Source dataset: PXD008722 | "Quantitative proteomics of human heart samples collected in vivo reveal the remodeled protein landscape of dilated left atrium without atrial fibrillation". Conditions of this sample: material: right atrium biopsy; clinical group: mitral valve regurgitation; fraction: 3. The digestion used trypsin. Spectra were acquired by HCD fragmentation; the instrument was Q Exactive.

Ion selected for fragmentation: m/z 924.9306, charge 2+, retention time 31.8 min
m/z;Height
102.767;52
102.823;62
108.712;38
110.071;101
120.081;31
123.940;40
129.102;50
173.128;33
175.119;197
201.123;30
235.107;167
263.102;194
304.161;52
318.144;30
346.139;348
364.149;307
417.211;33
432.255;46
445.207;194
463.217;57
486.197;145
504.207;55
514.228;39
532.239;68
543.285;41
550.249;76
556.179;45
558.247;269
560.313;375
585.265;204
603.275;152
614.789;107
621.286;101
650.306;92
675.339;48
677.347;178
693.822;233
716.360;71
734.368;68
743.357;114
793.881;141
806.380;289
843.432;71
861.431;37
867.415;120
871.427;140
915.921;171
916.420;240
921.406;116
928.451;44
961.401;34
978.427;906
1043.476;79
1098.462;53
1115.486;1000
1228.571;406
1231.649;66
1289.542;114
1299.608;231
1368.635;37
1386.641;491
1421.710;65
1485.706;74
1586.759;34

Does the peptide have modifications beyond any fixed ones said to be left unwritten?
The answer is no.

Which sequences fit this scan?
DFTVSALHGDMDQKER, probability 99%

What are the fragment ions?
  1115.486 y9
  978.427 y8
  1386.641 y12
  1228.571 y10
  560.313 y4
  346.139 b3-18
  364.149 b3
  806.380 y6
  558.247 y9^2
  916.420 prec-17^2
  693.822 y12^2
  1299.608 y11
  175.119 y1
  445.207 b4-18
  263.102 b2
  915.921 prec-18^2
  235.107 a2
  603.275 b6-18
  793.881 y14^2
  871.427 b8
  867.415 y15^2
  921.406 y7
  1289.542 b12
  743.357 y13^2
  614.789 y10^2
  110.071 imm(H)
  621.286 b6
  650.306 y11^2
  1043.476 b10
  550.249 b5
  1485.706 y13
  716.360 b7-18
  843.432 a8
  532.239 b5-18
  734.368 b7
  463.217 b4
  1098.462 y9-17
  304.161 y2
  675.339 y5
  432.255 y3
  928.451 b9
  543.285 y4-17
  1368.635 y12-18
  1586.759 y14
  961.401 y8-17
  173.128 internal TV-28
  120.081 imm(F)
  201.123 internal TV

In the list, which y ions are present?
y1, y2, y3, y4, y5, y6, y7, y8, y9, y10, y11, y12, y13, y14 and y15.

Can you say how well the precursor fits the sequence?
The m/z should be 924.9309 in theory, so the error is -0.3 ppm.